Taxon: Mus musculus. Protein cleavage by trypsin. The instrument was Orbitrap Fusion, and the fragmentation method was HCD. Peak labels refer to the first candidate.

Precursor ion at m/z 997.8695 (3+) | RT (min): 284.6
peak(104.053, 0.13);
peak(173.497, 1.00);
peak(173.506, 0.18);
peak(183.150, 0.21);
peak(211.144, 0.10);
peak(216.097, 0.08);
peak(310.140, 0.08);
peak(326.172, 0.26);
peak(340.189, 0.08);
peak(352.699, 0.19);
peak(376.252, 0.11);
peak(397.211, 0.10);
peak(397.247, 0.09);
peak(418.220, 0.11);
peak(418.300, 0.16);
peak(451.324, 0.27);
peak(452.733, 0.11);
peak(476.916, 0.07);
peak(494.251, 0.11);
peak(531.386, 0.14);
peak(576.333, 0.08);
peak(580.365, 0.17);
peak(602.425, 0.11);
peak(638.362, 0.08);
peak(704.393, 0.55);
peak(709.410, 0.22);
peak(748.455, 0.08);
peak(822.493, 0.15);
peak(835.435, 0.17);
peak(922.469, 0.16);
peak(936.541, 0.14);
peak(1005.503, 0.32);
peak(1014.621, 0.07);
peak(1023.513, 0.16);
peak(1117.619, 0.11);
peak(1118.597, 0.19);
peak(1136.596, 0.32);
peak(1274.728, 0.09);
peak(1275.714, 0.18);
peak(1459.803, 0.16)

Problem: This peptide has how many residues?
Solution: Residue count: 22.

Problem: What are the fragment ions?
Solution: 451.324 y1 +K[+304.2071]; 580.365 y2 +Q[+0.9840]; 709.410 y3 +E; 822.493 y4 +L; 936.541 y5 +N; 1275.714 y8 +PLE; 638.362 y8^2; 1459.803 y10 +PS; 376.252 b1 +[+304.2071]-A; 576.333 b3 +AE; 704.393 b4 +Q; 835.435 b5 +M; 922.469 b6 +S; 1023.513 b7 +T; 1136.596 b8 +L; 1005.503 b7-H2O; 1118.597 b8-H2O; 183.150 int. LP-CO; 211.144 int. LP; 326.172 int. PID; 340.189 int. PLE; 397.211 int. PIDA; 104.053 imm(M)

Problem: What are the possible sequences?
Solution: [+304.2071]-AAEQMSTLPIDAPSPLENLEQ[+0.9840]K[+304.2071] (prob. 0.99)